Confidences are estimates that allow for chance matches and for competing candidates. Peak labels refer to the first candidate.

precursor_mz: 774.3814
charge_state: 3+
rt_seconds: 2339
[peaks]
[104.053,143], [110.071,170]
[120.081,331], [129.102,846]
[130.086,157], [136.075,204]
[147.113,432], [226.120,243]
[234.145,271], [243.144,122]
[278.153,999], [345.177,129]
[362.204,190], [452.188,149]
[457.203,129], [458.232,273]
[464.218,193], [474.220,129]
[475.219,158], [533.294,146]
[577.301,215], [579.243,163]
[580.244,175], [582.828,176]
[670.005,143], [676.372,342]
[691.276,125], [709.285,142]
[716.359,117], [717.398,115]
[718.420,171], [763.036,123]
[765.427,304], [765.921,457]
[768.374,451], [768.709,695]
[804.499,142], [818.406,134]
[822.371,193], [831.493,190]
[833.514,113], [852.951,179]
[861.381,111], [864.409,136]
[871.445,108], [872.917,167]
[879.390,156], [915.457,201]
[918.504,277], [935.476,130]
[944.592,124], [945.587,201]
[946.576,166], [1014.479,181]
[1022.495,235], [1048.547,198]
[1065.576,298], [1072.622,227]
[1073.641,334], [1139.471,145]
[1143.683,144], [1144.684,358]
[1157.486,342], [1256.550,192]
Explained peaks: imm. M = 104.053, imm. H = 110.071, imm. F = 120.081, y1-H2O = 129.102, y1-NH3 = 130.086, imm. Y = 136.075, y1 = 147.113, internal-NK = 243.144, y2 = 278.153, b4 = 452.188, y4 = 464.218, y9²⁺ = 533.294, y5 = 577.301, b10²⁺ = 579.243, b5 = 580.244, y10²⁺ = 582.828, y6 = 676.372, b6-H2O = 691.276, b6 = 709.285, precursor-H2O³⁺ = 768.374, precursor-NH3³⁺ = 768.709, b7 = 822.371, b8-H2O = 861.381, b15-NH3²⁺ = 864.409, y15²⁺ = 871.445, b15²⁺ = 872.917, b8 = 879.390, y8 = 918.504, y16²⁺ = 935.476, b18²⁺ = 1022.495, y9-NH3 = 1048.547, y9 = 1065.576, b10-H2O = 1139.471, b10 = 1157.486, b11 = 1256.550
Hits: {"ENAHQELGYDVFNKVIADMK": 0.99}
Modifications: none
Calculated mass: 2320.1158 Da
Mass error: +2.8 ppm
Intensity explained: 62%
Bonds covered: 13 of 19
From protein: Translation initiation factor IF-3 (infC, B2UMJ5)
Position in protein: 140-159
Protein's organism: Akkermansia muciniphila
Residues the ladder does not order: E1-H4, Y9-D10, N13-K14, A17-D18

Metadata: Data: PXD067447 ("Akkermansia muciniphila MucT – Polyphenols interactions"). In terms of species, the sample is from Akkermansia muciniphila ATCC BAA-835. Experimental condition: strain: MucT (ATCC BAA-835); material: cells; medium: basal medium; treatment: vehicle control; time: 12 h. enzyme=trypsin. Instrument used: Orbitrap Exploris 480. Fragmentation used: HCD.